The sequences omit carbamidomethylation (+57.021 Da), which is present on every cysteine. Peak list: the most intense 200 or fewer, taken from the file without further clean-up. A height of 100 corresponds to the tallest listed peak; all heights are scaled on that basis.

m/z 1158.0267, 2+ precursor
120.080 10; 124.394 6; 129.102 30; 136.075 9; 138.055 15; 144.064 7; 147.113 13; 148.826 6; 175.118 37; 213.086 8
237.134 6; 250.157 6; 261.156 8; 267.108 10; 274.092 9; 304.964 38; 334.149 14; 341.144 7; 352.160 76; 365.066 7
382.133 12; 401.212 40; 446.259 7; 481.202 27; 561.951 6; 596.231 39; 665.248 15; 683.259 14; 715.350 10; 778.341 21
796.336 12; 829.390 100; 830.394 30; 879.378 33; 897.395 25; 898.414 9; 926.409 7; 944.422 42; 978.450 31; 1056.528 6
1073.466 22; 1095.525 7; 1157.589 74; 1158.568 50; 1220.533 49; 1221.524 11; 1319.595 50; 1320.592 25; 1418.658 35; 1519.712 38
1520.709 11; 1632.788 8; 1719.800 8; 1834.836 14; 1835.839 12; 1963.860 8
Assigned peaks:
  829.39 y6
  352.16 b3
  1319.60 y10
  1220.53 y9
  944.42 y7
  401.21 y3
  596.23 b5
  1519.71 y12
  175.12 y1
  1418.66 y11
  879.38 b8-H2O
  978.45 b9-H2O
  830.39 y6 isotope
  481.20 b4
  897.40 b8
  1320.59 y10 isotope
  1073.47 y8
  778.34 b7-H2O
  665.25 b6-H2O
  683.26 b6
  1834.84 y15
  334.15 b3-H2O
  796.34 b7
  1835.84 y15 isotope
  382.13 int. HED
  1520.71 y12 isotope
  267.11 int. HE
  120.08 imm(F)
  715.35 y5
  1963.86 y16
  1719.80 y14
  1632.79 y13
  1095.53 b10
  926.41 y7-H2O
  237.13 int. VH
Leading candidate: DVHEDSLTVVFEN[Deamidated]NWQPER
Match probability: 0.98
Elemental formula: C101H147N27O36
Error: -4.9 ppm
Backbone bonds with an ion: 14 of 18
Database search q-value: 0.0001
Protein: RNA-binding protein FXR1 (Fxr1, Q61584)
Location: 22-40
Order not shown by the fragments: D1-H3, W15-Q16, P17-E18

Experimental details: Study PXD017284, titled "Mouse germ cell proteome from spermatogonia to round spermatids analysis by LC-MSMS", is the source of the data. This sample is of Mus musculus origin. Recorded for this sample: material: male germ cells; fraction: fraction 1. Protein digestion was performed with trypsin. Measured on Q Exactive HF (HCD).